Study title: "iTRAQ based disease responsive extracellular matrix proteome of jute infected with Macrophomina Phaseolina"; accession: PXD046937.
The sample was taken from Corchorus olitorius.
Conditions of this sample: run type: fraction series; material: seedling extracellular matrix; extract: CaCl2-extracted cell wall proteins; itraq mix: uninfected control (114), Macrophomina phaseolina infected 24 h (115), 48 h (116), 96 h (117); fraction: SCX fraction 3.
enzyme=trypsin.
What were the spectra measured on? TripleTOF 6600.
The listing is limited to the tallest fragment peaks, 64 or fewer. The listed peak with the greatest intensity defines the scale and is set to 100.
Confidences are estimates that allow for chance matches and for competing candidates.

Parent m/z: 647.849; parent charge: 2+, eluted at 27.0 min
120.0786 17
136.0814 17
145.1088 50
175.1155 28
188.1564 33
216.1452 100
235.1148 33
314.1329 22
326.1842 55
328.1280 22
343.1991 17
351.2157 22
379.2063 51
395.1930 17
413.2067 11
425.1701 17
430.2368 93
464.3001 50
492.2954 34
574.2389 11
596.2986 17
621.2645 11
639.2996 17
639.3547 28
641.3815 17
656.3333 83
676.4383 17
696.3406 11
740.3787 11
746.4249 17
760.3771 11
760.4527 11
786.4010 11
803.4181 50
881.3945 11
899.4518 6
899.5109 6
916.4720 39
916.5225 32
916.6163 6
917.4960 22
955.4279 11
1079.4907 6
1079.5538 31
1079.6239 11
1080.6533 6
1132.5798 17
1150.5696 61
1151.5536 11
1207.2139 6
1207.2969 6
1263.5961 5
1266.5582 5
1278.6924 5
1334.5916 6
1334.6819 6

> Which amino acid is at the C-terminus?
Arginine [R].

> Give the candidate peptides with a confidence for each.
1) [iTRAQ4plex]-AYLFPESPAR (prob. 99%)

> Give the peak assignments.
immonium F 120.0786, tag ion 145.1088, y1 175.1155, b1 216.1452, internal-PES 314.1329, y3-NH3 326.1842, a2 351.2157, b2 379.2063, y4-NH3 413.2067, y4 430.2368, a3 464.3001, b3 492.2954, y6-NH3 639.2996, b4 639.3547, y6 656.3333, y7 803.4181, y8-NH3 899.4518, y8 916.4720, y9 1079.5538